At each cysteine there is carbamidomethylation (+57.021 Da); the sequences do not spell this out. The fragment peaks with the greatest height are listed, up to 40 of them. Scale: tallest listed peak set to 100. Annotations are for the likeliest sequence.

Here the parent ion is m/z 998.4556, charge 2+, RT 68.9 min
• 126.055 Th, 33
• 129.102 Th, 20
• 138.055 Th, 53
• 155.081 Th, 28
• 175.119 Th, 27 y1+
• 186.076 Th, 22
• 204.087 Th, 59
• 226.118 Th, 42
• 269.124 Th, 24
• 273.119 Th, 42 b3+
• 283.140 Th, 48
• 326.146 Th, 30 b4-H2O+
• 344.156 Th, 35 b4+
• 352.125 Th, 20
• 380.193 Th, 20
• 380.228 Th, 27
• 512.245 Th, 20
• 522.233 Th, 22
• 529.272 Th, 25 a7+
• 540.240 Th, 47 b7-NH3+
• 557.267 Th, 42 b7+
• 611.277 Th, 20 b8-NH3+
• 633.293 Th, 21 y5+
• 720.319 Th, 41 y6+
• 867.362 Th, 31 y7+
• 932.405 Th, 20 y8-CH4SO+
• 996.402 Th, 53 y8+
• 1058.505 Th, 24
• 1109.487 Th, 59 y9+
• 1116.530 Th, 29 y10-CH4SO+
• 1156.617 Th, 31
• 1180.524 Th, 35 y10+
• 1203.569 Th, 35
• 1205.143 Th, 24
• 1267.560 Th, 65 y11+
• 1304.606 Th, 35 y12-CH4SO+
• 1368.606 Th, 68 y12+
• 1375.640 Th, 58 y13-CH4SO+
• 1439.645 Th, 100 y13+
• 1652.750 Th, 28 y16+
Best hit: ASNAGGVATSALEM[Oxidation]SQNSER
Assignment confidence: firm, 99%
PTMs: oxidation on M14
Molecular formula: C77H130N26O34S
Calculated monoisotopic mass: 1994.8963 Da
Precursor error: +0.2 ppm
Explained intensity: 62%
Bonds covered: 12 of 19
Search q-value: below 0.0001
Observed mass: 1994.897 Da

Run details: Experimental condition: organism: human gut microbiota; material: fecal microbes (stool). Protease for the digest: trypsin. Acquired on Orbitrap Fusion with HCD.